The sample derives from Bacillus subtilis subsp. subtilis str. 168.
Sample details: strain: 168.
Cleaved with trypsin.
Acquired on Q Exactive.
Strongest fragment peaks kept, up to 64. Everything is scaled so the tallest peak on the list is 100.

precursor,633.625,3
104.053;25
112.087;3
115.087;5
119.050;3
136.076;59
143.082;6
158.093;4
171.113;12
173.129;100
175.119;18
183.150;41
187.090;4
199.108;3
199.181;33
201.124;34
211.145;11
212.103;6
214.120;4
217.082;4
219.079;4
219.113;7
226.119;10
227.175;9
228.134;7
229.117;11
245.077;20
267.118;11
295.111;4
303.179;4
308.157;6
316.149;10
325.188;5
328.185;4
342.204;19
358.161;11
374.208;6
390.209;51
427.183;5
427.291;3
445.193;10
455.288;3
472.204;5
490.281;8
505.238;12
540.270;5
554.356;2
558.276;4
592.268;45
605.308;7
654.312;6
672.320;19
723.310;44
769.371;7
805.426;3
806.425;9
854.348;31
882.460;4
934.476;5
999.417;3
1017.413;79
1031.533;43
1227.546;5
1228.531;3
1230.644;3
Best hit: SLDELNPIYMMSDSGAR
Confidence: very strong
Next best: nothing close
Chemical formula: C79H127N21O29S2
Theoretical neutral mass: 1897.8550 Da
Bonds covered: 14 of 16
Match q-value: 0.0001
Protein: DNA-directed RNA polymerase subunit beta' (rpoC, P37871)
Residues: 719-735
Precursor neutral mass: 1897.853 Da
Order taken from the database: S1-L2, G15-A16
Labelled peaks: 104.053 immonium M | 112.087 immonium R-NH3 | 136.076 immonium Y | 158.093 y1-NH3 | 173.129 a2 | 175.119 y1 | 183.150 int PI-CO | 201.124 b2 | 211.145 int PI | 212.103 int NP | 217.082 int DE-CO | 219.079 int MS | 228.134 int LN | 229.117 int LD | 245.077 int DE | 267.118 int YM-CO | 295.111 int YM | 303.179 y3 | 316.149 b3 | 325.188 int LNP | 358.161 int LDE | 374.208 int PIY | 390.209 y4 | 427.183 b4-H2O | 445.193 b4 | 472.204 int DELN | 505.238 y5 | 540.270 b5-H2O | 558.276 b5 | 592.268 y6 | 654.312 b6-H2O | 672.320 b6 | 723.310 y7 | 769.371 b7 | 854.348 y8 | 882.460 b8 | 1017.413 y9 | 1227.546 y11